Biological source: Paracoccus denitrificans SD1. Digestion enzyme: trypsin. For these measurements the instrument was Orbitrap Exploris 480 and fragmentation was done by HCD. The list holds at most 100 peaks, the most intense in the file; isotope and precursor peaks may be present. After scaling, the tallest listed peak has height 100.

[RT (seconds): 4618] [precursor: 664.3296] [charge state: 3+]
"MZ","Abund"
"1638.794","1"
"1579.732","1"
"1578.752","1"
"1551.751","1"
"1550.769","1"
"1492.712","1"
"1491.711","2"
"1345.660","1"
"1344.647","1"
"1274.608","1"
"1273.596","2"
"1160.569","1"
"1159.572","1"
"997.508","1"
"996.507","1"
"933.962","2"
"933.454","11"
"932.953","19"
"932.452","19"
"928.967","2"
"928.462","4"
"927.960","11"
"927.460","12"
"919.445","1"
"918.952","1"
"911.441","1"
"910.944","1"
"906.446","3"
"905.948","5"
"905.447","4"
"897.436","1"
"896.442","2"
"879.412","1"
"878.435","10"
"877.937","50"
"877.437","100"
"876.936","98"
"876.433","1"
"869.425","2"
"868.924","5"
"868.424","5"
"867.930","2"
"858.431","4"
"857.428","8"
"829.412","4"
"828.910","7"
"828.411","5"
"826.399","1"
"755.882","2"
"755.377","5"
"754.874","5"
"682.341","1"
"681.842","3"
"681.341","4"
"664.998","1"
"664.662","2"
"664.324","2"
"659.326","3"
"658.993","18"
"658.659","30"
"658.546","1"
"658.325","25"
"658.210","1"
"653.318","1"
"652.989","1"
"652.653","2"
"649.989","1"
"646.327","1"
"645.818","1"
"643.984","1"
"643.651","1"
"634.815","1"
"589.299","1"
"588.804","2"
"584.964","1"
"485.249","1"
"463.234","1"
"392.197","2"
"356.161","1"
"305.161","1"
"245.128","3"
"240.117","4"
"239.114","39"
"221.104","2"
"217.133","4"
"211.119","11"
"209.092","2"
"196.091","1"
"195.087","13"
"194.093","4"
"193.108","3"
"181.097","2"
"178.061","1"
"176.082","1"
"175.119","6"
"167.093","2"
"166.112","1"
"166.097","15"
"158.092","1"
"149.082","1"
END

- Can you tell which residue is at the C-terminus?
  Arginine, i.e. R.

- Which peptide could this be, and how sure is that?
  HTPFFANYRPQFYFR
Reliability: 0.99

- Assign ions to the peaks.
  877.437: y13^2 13C, 876.936: y13^2, 877.937: y13^2 13C2, 239.114: b2, 658.659: precursor-H2O^3 13C, 658.325: precursor-H2O^3, 658.993: precursor-H2O^3 13C2, 927.460: y14^2, 927.960: y14^2 13C, 211.119: a2, 878.435: y13^2 13C3, 857.428: y6, 828.910: y12^2 13C, 175.119: y1, 828.411: y12^2, 755.377: y11^2 13C, 868.424: y13-NH3^2, 868.924: y13-NH3^2 13C, 754.874: y11^2, 928.462: y14^2 13C2, 217.133: internal-PF-CO, 829.412: y12^2 13C2, 681.341: y10^2, 240.117: b2 13C, 858.431: y6 13C, 245.128: internal-PF, 659.326: precursor-H2O^3 13C3, 681.842: y10^2 13C, 221.104: b2-H2O, 869.425: y13-NH3^2 13C2, 928.967: y14^2 13C3, 1491.711: y11-NH3, 664.324: precursor^3, 755.882: y11^2 13C2, 664.662: precursor^3 13C, 392.197: internal-PFF, 588.804: y8^2, 1492.712: y11-NH3 13C, 1344.647: y10-NH3, 1159.572: y8-NH3, 996.507: y7-NH3, 1345.660: y10-NH3 13C, 997.508: y7-NH3 13C, 305.161: y2-NH3, 158.092: y1-NH3, 463.234: internal-PFFA, 918.952: y14-NH3^2, 826.399: b13-H2O^2, 1160.569: y8-NH3 13C, 584.964: y13^3, 1638.794: y12-NH3, 645.818: y9^2, 682.341: y10^2 13C2, 664.998: precursor^3 13C2, 485.249: y3